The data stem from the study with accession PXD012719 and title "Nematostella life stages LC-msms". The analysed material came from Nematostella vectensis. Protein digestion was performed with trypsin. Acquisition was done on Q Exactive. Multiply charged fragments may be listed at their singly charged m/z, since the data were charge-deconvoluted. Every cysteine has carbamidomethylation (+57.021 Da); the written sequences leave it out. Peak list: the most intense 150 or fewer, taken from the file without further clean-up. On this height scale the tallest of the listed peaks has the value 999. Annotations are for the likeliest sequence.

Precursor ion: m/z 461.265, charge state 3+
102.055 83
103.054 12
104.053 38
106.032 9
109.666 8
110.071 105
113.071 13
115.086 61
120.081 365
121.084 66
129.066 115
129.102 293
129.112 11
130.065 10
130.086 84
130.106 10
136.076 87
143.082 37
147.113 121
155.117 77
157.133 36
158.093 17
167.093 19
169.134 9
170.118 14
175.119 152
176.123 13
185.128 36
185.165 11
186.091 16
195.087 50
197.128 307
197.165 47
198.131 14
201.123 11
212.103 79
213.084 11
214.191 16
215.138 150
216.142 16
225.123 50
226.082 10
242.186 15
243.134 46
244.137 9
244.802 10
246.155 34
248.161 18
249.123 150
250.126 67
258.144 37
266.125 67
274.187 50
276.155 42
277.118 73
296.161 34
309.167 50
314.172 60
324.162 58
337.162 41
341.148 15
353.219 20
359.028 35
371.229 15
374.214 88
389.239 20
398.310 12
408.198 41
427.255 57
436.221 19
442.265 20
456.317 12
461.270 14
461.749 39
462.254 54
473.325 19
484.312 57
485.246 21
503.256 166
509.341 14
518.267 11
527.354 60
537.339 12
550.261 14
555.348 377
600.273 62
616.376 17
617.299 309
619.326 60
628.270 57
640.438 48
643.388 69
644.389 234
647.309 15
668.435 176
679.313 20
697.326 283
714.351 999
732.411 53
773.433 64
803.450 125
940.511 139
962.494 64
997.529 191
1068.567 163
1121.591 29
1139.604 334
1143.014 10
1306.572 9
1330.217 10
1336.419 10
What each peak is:
102.055 imm E
129.112 imm R
158.093 y1-NH3
175.119 y1
176.123 y1 isotope
214.191 a2
242.186 b2
246.155 y2
296.161 internal-EIA-H2O
314.172 internal-EIA
341.148 internal-PNE
353.219 b3-H2O
371.229 b3
374.214 y3
427.255 internal-IEIA
456.317 a4
484.312 b4
485.246 y4-H2O
503.256 y4
527.354 a5
537.339 b5-H2O
555.348 b5
600.273 y5-NH3
617.299 y5
640.438 a6
668.435 b6
697.326 y6-NH3
714.351 y6
Top candidate: KIEIALPNEQAR
Estimated confidence: high, 99%
PTMs: none | Calculated mass: 1380.7725 Da | Intensity explained: 39% | Bonds covered: 10 of 11 | From protein: AAA+ ATPase domain-containing protein (NEMVEDRAFT_v1g215693, A7SQ60) | Order taken from the database: K1-I2